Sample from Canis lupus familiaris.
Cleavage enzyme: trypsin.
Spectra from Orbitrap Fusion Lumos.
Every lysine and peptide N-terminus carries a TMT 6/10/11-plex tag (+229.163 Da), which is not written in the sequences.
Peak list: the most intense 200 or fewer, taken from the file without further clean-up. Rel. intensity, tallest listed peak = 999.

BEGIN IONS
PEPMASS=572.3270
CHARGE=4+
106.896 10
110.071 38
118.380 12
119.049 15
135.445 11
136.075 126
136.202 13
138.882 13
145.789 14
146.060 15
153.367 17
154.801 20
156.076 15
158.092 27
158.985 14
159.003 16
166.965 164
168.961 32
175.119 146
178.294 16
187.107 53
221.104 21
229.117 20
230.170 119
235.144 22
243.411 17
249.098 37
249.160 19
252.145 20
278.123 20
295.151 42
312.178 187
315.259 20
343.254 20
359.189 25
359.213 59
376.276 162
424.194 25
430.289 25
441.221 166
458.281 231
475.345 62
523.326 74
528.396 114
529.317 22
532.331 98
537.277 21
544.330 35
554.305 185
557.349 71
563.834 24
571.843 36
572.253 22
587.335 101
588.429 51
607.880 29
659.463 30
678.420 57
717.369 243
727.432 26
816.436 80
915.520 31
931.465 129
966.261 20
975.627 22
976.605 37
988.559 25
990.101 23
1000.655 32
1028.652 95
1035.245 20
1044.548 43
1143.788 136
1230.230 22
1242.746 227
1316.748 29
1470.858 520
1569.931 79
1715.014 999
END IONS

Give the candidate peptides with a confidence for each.
EVVNKDVLDVYIEHR (0.99)

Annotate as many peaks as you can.
Imm-H (110.07) | Imm-Y (136.08) | y1-NH3 (158.09) | y1 (175.12) | int. LD (229.12) | intact tag (230.17) | y2-NH3 (295.15) | y2 (312.18) | y5²⁺ (359.19) | b1 (359.21) | y3-NH3 (424.19) | a2 (430.29) | y3 (441.22) | b2 (458.28) | y4-NH3 (537.28) | y4 (554.31) | b3 (557.35) | b6-NH3²⁺ (563.83) | int. NKD (587.34) | b8²⁺ (678.42) | y5 (717.37) | y6 (816.44) | y7 (931.47) | a5 (1000.66) | b5 (1028.65) | y8 (1044.55) | b7 (1242.75) | b9 (1470.86) | b10 (1569.93)

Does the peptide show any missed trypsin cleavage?
1 (after K5).

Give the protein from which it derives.
DNA replication licensing factor MCM7 (MCM7, A0A8I3MQG2), residues 92 to 106.

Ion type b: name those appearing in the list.
b1, b2, b3, b5, b7, b8, b9 and b10.

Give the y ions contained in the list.
y1, y2, y3, y4, y5, y6, y7 and y8.